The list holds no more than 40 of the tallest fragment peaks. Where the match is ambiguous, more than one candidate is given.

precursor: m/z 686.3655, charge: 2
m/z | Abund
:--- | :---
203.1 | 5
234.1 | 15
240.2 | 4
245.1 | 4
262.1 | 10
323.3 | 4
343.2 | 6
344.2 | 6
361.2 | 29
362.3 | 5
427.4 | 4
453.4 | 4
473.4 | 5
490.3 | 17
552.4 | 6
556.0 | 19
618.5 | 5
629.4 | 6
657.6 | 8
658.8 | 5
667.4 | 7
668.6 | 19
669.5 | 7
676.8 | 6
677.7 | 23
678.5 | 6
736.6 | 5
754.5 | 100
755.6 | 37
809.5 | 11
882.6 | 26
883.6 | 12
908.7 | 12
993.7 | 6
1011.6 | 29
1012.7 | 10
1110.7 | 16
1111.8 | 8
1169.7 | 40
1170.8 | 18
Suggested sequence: NFVEKPPKGTAPS
Certainty: 99%
PTMs: none | Elemental formula: C62H98N16O19 | Monoisotopic mass: 1370.7194 Da | Mass error: -2.2 ppm | Explained intensity: 80% | Bond coverage: 6 of 12 | Protein: UTP--glucose-1-phosphate uridylyltransferase (gtaB, Q05852) | Protein positions: 187-199 | Residues whose order the peaks leave open: P6-A11, P12-S13
Annotated peaks: 203.1 y2; 234.1 a2; 245.1 b2-NH3; 262.1 b2; 343.2 b3-H2O; 361.2 b3; 362.3 b3 iso1; 473.4 b4-NH3; 490.3 b4; 556.0 y11^2+; 618.5 b5; 629.4 y12^2+; 677.7 precursor-H2O^2+; 754.5 y8; 755.6 y8 iso1; 882.6 y9; 883.6 y9 iso1; 993.7 y10-H2O; 1011.6 y10; 1012.7 y10 iso1; 1110.7 y11; 1111.8 y11 iso1; 1169.7 b11; 1170.8 b11 iso1

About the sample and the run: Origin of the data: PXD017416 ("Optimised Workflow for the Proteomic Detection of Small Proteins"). The specimen is from Bacillus subtilis subsp. subtilis str. 168. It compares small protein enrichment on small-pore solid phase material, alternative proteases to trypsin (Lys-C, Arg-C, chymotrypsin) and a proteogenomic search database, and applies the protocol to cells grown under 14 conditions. The sample: strain: 168 trp+; material: cells (intracellular proteins); extract: Arg-C digest; method: LTQ Orbitrap Elite, CID. Digested with trypsin. Fragmentation | CID. The fragment scans are low resolution (about ±0.5 m/z).